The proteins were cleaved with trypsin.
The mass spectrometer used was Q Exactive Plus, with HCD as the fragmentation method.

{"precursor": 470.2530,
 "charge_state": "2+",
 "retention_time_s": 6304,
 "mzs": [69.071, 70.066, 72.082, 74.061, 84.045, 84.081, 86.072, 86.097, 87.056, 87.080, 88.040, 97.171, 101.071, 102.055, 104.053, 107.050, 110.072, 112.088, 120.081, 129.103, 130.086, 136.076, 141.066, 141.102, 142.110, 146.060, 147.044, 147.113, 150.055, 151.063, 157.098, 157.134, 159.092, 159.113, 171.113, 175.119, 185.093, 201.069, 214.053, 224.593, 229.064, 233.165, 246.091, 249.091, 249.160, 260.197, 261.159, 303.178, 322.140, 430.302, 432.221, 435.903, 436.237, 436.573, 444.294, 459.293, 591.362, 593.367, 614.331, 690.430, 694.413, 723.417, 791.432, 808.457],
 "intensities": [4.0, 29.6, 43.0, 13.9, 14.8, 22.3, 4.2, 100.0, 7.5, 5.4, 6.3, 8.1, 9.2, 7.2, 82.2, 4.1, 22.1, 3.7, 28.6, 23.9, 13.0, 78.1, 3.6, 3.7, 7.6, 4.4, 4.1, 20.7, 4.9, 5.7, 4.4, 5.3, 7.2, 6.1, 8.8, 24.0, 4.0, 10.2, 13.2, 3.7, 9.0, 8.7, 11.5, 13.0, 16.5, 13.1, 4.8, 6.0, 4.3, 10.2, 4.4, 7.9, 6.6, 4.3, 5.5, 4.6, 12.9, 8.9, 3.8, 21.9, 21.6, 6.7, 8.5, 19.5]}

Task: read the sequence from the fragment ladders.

A neutral mass of 938.491 Da follows from the precursor at m/z 470.2530 with charge 2+.

Start at 19.018 (water plus a proton) and follow the y series from the C-terminus:
y1 147.113: +128.095 = K
y2 260.197: +113.084 = L/I
y4 430.302: +170.105 = a gap that may be A + V, or G + L/I (this step gives no order)
y5 593.367: +163.065 = Y
y6 694.413: +101.046 = T
y7 808.457: +114.044 = N
MH+ - last y ion: 131.04 = M

From these steps alone: MNTY[170.105]LK. I and L are not distinguished.

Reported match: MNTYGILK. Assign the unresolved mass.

170.105: GI, 170.106 by calculation
The peptide's calculated mass is 938.490 Da.

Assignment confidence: 0.99
Peak annotations:
y1	147.113
y2	260.197
y4	430.302
y5	593.367
y6	694.413
y7	808.457
b2	246.091
y1-H2O	129.103
y1-NH3	130.086
y7-NH3	791.432
b2-NH3	229.064
internal GI	171.113
internal TYG	322.140
imm. T	74.061
imm. K-NH3	84.081
imm. L/I	86.097
imm. N	87.056
imm. M	104.053
imm. Y	136.076